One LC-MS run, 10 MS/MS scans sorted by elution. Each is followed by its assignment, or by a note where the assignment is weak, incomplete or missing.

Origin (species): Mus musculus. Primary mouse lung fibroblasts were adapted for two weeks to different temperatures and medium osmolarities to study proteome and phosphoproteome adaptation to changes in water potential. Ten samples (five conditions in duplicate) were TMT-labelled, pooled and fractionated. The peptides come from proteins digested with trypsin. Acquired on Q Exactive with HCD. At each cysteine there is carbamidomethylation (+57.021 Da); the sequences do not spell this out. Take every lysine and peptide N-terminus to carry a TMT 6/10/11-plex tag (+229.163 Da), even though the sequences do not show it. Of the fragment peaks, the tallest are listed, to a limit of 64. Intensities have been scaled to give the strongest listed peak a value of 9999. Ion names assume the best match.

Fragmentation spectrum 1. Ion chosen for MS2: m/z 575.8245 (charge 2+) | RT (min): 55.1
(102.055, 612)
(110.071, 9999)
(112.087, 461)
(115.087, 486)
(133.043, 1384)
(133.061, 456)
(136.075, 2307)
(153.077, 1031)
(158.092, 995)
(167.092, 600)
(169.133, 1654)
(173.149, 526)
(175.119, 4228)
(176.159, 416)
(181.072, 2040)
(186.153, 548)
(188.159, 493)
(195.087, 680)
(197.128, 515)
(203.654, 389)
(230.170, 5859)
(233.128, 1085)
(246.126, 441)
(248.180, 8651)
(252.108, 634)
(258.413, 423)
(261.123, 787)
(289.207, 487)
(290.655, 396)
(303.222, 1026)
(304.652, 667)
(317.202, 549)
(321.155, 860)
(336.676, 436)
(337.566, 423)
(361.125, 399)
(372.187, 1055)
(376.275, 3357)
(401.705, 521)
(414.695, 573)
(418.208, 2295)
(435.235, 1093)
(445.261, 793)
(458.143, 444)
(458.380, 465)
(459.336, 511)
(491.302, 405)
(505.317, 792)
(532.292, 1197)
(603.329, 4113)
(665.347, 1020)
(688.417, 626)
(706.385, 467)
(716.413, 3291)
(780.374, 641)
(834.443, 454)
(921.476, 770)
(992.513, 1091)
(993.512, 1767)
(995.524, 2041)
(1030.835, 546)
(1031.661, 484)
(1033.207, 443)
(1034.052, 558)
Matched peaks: 112.087 [R-17 immonium]; 136.075 [Y immonium]; 158.092 [y1-17]; 175.119 [y1]; 230.170 [tag ion]; 289.207 [a1]; 317.202 [b1]; 321.155 [y2-17]; 418.208 [y3-17]; 435.235 [y3]; 445.261 [b2]; 532.292 [b3]; 603.329 [b4]; 688.417 [a5]; 706.385 [y6]; 716.413 [b5]; 834.443 [y7]
Rank 1: SQSALPYR (99%)
Explained intensity: 35%
From protein: Small ribosomal subunit protein uS15 (Rps13, P62301)
Observed mass: 1149.634 Da
Peptide ends: one end was not made by the enzyme
Order not fixed by the main ion series: P6-Y7

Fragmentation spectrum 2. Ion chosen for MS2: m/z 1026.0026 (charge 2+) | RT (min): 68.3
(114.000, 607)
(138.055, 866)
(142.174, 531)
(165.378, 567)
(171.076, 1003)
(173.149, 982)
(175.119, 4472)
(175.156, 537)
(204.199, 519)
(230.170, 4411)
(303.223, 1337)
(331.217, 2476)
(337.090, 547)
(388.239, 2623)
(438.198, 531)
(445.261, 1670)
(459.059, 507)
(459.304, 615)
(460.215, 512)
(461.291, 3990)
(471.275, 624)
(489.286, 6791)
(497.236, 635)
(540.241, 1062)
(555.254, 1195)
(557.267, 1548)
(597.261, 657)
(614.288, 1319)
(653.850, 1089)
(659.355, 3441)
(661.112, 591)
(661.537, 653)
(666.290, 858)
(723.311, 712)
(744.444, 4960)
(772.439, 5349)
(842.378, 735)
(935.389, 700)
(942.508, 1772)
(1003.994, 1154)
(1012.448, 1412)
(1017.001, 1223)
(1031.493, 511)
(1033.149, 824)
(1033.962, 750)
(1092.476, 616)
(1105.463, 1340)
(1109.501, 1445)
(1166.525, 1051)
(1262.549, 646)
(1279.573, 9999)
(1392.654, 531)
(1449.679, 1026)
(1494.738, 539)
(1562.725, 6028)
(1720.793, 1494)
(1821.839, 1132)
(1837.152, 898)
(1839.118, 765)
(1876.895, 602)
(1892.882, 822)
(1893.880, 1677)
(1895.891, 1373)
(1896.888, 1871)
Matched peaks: 171.076 [internal P[+15.9949]G]; 175.119 [y1]; 230.170 [tag ion]; 303.223 [a1]; 331.217 [b1]; 388.239 [b2]; 438.198 [internal P[+15.9949]GPP[+15.9949]G]; 460.215 [y4]; 461.291 [a3]; 471.275 [b3-18]; 489.286 [b3]; 540.241 [y5-17]; 555.254 [y11^2]; 557.267 [y5]; 597.261 [y6-17]; 614.288 [y6]; 659.355 [b5]; 744.444 [a6]; 772.439 [b6]; 842.378 [y8]; 942.508 [b8]; 1012.448 [y10]; 1017.001 [parent-18^2]; 1092.476 [y11-17]; 1109.501 [y11]; 1166.525 [y12]; 1262.549 [y13-17]; 1279.573 [y13]; 1392.654 [y14]; 1449.679 [y15]; 1494.738 [b14]; 1562.725 [y16]; 1720.793 [y18]; 1876.895 [b18]
Rank 1: TGTP[+15.9949]GLP[+15.9949]GPP[+15.9949]GPMGPP[+15.9949]GDR (75%)
Observed mass: 2049.991 Da

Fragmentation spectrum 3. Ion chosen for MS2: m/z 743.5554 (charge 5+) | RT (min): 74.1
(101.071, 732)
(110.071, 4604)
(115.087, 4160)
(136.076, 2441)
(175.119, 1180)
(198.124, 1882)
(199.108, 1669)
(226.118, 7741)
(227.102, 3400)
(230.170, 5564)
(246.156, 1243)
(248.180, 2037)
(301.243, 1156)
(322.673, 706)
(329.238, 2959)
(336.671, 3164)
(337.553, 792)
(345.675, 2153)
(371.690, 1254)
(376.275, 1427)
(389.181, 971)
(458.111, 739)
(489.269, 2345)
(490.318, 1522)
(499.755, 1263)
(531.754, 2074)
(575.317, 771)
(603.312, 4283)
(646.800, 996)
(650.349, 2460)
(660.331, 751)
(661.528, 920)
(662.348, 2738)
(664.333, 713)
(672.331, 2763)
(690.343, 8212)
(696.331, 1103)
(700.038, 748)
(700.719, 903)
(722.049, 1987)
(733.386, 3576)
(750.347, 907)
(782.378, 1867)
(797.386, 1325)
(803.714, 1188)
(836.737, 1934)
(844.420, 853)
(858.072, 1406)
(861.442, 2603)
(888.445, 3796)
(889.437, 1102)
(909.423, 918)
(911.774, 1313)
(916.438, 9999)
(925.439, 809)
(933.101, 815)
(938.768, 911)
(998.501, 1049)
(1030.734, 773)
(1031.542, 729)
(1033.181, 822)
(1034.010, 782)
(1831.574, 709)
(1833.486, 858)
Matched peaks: 101.071 [Q immonium]; 110.071 [H immonium]; 136.076 [Y immonium]; 198.124 [internal PQ-28]; 199.108 [internal PE-28]; 226.118 [internal PQ]; 227.102 [internal PE]; 230.170 [tag ion]; 301.243 [a1]; 329.238 [b1]; 376.275 [y1]; 389.181 [internal PQY]; 489.269 [b2]; 490.318 [y2]; 499.755 [y6-64^2]; 531.754 [y6^2]; 575.317 [a3]; 603.312 [b3]; 646.800 [y8^2]; 650.349 [y3]; 662.348 [a4]; 664.333 [y9-64^2]; 672.331 [b4-18]; 690.343 [b4]; 696.331 [y9^2]; 733.386 [y4-64]; 797.386 [y4]; 803.714 [y17^3]; 858.072 [y18^3]; 861.442 [y5-64]; 888.445 [a6]; 916.438 [b6]; 925.439 [y5]; 933.101 [y20^3]; 998.501 [y6-64]
Rank 1: VCNSPEPQYGGKDCVGDVTEHQM[+15.9949]CNK at M+1 (99%)
Explained intensity: 71%
From protein: Thrombospondin-2 (Thbs2, Q03350)
Observed mass: 3712.741 Da (M+1 peak)
Order not fixed by the main ion series: P5-E6, P7-Q8, G10-D17, T19-E20

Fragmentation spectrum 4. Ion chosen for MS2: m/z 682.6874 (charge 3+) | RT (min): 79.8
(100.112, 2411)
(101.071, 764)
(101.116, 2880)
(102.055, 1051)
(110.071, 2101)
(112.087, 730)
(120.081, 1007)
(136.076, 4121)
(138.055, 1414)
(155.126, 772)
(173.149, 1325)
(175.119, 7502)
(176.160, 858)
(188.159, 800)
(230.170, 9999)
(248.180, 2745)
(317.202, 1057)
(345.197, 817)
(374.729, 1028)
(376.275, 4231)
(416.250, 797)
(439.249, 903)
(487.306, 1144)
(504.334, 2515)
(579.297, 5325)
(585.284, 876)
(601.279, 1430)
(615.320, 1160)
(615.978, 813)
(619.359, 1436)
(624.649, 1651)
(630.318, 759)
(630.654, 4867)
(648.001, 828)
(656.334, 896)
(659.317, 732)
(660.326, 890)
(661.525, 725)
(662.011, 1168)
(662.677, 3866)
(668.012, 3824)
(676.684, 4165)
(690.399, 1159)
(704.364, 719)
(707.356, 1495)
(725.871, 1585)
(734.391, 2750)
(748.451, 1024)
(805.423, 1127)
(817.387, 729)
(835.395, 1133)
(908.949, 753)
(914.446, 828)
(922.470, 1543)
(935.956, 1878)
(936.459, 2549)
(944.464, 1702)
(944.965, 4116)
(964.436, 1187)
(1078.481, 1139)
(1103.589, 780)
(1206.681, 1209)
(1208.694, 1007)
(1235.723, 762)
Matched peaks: 101.071 [Q immonium]; 102.055 [E immonium]; 112.087 [R-17 immonium]; 120.081 [F immonium]; 175.119 [y1]; 230.170 [tag ion]; 317.202 [b1]; 374.729 [y4^2]; 439.249 [y5^2]; 579.297 [b3]; 676.684 [parent-18^3]; 707.356 [b4]; 725.871 [y10-17^2]; 748.451 [y4]
Rank 1: SFDQLTPEESKER, carrying a sodium ion in place of a proton (+21.982 Da) at an undetermined site (90%)
From protein: Calumenin (Calu, O35887)
Observed mass: 2045.040 Da

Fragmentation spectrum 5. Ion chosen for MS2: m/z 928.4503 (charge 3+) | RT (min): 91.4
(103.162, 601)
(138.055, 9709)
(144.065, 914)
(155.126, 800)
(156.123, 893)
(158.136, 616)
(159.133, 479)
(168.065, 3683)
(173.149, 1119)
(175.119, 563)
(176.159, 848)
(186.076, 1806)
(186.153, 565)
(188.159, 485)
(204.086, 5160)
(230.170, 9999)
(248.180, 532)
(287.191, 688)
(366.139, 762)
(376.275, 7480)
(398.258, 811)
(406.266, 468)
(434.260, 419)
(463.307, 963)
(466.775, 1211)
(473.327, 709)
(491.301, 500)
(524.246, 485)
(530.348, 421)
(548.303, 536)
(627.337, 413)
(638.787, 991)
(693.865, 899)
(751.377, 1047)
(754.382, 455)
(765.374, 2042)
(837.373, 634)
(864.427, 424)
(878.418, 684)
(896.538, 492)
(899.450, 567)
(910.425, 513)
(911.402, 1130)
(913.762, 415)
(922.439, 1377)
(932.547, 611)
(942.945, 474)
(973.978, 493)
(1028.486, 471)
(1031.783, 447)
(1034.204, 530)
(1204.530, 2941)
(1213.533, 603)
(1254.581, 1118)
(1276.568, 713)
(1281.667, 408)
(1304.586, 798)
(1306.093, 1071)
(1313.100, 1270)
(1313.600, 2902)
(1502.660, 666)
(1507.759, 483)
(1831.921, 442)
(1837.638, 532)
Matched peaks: 230.170 [tag ion]; 287.191 [b1]; 376.275 [y1]; 406.266 [a2]; 434.260 [b2]; 491.301 [y2]; 548.303 [b3]; 638.787 [y8^2]; 754.382 [b9^2]; 837.373 [b5]; 878.418 [b11^2]; 899.450 [y5]; 922.439 [parent-18^3]; 942.945 [b12^2]; 973.978 [y12^2]; 1028.486 [y6]; 1204.530 [b16^2]; 1276.568 [y8]; 1281.667 [b7]; 1502.660 [y10]; 1507.759 [b9]
Rank 1: GFNCESKPEPEETCFDK + a sodium ion in place of a proton (+21.982 Da) (site open) (90%)
From protein: Fibronectin (Fn1, P11276)
Observed mass: 2782.329 Da

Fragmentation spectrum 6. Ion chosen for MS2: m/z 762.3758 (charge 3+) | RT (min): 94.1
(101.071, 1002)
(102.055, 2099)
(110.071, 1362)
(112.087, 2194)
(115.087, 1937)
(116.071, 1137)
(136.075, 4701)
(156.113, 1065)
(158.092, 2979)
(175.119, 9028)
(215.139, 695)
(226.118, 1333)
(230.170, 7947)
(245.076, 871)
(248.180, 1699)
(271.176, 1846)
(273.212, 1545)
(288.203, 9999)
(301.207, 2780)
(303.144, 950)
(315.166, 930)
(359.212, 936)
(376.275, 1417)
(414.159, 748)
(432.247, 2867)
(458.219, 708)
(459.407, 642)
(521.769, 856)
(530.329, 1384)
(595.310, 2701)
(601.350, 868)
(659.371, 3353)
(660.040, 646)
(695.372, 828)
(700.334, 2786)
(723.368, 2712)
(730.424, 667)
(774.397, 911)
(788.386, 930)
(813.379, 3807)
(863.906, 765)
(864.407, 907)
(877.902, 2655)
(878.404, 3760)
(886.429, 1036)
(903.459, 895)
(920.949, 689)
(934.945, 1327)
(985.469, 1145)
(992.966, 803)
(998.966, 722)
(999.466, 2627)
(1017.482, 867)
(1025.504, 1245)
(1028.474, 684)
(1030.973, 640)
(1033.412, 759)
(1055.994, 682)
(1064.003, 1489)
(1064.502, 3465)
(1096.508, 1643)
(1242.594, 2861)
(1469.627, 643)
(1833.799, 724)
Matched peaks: 101.071 [Q immonium]; 102.055 [E immonium]; 112.087 [R-17 immonium]; 136.075 [Y immonium]; 158.092 [y1-17]; 175.119 [y1]; 226.118 [internal PQ]; 230.170 [tag ion]; 245.076 [internal ED]; 271.176 [y2-17]; 273.212 [a1]; 288.203 [y2]; 301.207 [b1]; 432.247 [b2]; 521.769 [b6^2]; 530.329 [y4]; 595.310 [b3]; 659.371 [y5]; 695.372 [a4]; 723.368 [b4]; 774.397 [y6]; 813.379 [b11^2]; 877.902 [b12^2]; 878.404 [b12^2 M+1]; 886.429 [b5]; 998.966 [b14^2]; 999.466 [y8-18]; 1017.482 [y8]; 1025.504 [b6-17]; 1242.594 [y10]
Rank 1: AMYQYRPQNEDELELR at M+1 (90%)
Explained intensity: 69%
From protein: Vinexin (Sorbs3, Q9R1Z8)
Observed mass: 2284.106 Da (M+1 peak)
Order not fixed by the main ion series: P7-Q8, N9-E10, L13-E14

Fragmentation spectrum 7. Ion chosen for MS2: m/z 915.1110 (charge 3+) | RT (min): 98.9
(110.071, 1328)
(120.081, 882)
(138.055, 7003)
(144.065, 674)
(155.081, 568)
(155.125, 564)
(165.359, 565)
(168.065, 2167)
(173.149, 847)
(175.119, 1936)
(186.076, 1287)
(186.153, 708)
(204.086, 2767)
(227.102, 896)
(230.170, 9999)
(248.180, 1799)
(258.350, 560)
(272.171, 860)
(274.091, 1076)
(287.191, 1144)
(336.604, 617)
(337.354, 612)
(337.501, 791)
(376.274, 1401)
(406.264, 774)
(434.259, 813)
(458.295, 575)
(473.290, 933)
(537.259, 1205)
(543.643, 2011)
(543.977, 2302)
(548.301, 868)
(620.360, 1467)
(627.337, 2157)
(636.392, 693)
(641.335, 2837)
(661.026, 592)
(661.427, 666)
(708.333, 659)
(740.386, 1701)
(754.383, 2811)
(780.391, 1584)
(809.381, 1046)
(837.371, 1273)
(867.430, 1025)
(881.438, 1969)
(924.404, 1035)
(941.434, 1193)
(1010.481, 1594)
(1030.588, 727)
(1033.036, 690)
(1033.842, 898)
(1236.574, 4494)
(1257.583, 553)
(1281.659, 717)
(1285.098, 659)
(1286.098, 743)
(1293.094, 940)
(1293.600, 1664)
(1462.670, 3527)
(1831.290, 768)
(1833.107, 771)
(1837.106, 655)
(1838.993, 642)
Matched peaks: 120.081 [F immonium]; 230.170 [tag ion]; 287.191 [b1]; 376.274 [y1]; 406.264 [a2]; 434.259 [b2]; 473.290 [y2]; 548.301 [b3]; 620.360 [y3]; 641.335 [b7^2]; 708.333 [b4]; 754.383 [b9^2]; 780.391 [y4]; 809.381 [a5]; 837.371 [b5]; 867.430 [b11^2]; 881.438 [y5]; 924.404 [b6]; 1010.481 [y6]; 1236.574 [y8]; 1281.659 [b7]; 1462.670 [y10]
Rank 1: GFNCESKPEPEETCFD[-18.0106]K (90%)
Explained intensity: 46%
From protein: Fibronectin (Fn1, P11276)
Observed mass: 2742.311 Da
Order not fixed by the main ion series: P8-E9, P10-E11

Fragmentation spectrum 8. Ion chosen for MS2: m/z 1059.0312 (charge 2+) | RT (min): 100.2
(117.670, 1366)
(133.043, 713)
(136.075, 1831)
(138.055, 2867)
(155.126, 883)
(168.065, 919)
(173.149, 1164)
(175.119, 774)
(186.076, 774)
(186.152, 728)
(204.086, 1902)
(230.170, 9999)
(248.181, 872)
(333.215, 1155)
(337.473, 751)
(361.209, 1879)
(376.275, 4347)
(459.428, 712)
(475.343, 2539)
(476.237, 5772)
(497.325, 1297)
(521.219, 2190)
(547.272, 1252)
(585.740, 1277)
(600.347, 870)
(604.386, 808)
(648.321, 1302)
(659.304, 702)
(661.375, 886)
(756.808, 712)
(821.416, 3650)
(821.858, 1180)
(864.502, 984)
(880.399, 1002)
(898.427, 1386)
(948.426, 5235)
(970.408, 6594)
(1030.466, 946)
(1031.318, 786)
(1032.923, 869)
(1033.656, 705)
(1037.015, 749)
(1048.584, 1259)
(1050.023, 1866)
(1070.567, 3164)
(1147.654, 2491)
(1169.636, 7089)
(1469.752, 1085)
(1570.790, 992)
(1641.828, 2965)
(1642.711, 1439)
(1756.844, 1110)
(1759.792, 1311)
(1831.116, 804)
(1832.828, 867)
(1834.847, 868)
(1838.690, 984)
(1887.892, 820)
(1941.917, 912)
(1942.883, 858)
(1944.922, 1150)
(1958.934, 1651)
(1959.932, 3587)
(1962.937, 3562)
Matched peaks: no ion series assigned
Rank 1: not identified
Observed mass: 2116.048 Da

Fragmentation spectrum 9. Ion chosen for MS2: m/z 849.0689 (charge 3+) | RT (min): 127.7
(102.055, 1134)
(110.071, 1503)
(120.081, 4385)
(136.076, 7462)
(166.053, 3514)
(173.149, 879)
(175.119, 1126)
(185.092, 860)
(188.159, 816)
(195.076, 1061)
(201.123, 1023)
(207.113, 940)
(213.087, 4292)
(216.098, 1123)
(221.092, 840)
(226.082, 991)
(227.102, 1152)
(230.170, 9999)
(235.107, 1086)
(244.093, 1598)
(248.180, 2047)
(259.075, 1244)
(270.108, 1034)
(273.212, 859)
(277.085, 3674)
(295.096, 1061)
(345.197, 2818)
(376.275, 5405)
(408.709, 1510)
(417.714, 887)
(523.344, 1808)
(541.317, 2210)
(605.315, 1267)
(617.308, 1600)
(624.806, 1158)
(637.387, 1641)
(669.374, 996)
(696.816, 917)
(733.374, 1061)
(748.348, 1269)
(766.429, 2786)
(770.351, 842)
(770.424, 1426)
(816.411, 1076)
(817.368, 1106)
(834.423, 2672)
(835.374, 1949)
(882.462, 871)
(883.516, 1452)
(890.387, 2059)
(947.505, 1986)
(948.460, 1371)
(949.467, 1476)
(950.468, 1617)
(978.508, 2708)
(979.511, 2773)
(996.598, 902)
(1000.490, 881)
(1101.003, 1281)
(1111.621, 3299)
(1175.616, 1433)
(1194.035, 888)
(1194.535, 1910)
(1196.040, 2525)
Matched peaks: 102.055 [E immonium]; 120.081 [F immonium]; 136.076 [Y immonium]; 216.098 [internal GTG]; 230.170 [tag ion]; 345.197 [b1]; 376.275 [y1]; 523.344 [y2]; 617.308 [b5]; 637.387 [y3]; 748.348 [b6]; 766.429 [y4]; 817.368 [b7-18]; 835.374 [b7]; 948.460 [b8]; 949.467 [b8 M+1]; 950.468 [b8 M+2]; 978.508 [y6]; 979.511 [y6 M+1]; 1101.003 [y18^2]
Rank 1: DGTGGMSIYGETFPDENFK plus a sodium ion in place of a proton (+21.982 Da), site not determined (90%)
From protein: Peptidyl-prolyl cis-trans isomerase C (Ppic, P30412)
Observed mass: 2544.185 Da

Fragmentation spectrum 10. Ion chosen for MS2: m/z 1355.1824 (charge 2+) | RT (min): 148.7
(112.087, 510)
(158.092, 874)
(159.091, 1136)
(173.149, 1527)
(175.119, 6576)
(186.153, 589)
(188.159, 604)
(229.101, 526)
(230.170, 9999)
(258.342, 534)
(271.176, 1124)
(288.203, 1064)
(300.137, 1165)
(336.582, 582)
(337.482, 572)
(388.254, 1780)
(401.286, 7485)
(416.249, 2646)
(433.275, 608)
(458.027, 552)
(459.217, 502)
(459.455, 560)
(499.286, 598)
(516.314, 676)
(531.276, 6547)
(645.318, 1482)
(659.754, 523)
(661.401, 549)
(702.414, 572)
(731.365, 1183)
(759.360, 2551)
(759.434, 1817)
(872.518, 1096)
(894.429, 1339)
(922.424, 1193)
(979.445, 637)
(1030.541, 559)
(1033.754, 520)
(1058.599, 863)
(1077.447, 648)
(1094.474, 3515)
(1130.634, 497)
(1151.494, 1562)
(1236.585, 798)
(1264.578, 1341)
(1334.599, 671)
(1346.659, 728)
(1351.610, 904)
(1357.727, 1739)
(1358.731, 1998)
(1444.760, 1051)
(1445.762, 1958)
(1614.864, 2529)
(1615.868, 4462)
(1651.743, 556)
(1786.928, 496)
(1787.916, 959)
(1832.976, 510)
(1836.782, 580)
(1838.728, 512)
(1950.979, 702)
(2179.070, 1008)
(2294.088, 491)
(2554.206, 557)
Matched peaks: 112.087 [R-17 immonium]; 158.092 [y1-17]; 159.091 [W immonium]; 175.119 [y1]; 229.101 [internal PM]; 230.170 [tag ion]; 271.176 [y2-17]; 288.203 [y2]; 300.137 [internal PMA]; 388.254 [a1]; 401.286 [y3]; 416.249 [b1]; 499.286 [y4-17]; 516.314 [y4]; 531.276 [b2]; 645.318 [b3]; 702.414 [y6]; 731.365 [a4]; 759.360 [b4]; 759.434 [y7]; 872.518 [y8]; 894.429 [a5]; 922.424 [b5]; 979.445 [b6]; 1058.599 [y9]; 1077.447 [b7-17]; 1094.474 [b7]; 1151.494 [b8]; 1236.585 [a9]; 1264.578 [b9]; 1351.610 [b10]; 1357.727 [y12]; 1358.731 [y12 M+1]; 1444.760 [y13]; 1445.762 [y13 M+1]; 1614.864 [y15]; 1615.868 [y15 M+1]; 1786.928 [y17]; 1787.916 [y17 M+1]
Rank 1: WDNNYGDGISPMAWIGSVDILR at M+1 (90%)
Explained intensity: 84%
From protein: Protein-glutamine gamma-glutamyltransferase 2 (Tgm2, P21981)
Observed mass: 2708.350 Da (M+1 peak)
Order not fixed by the main ion series: P11-A13, S17-V18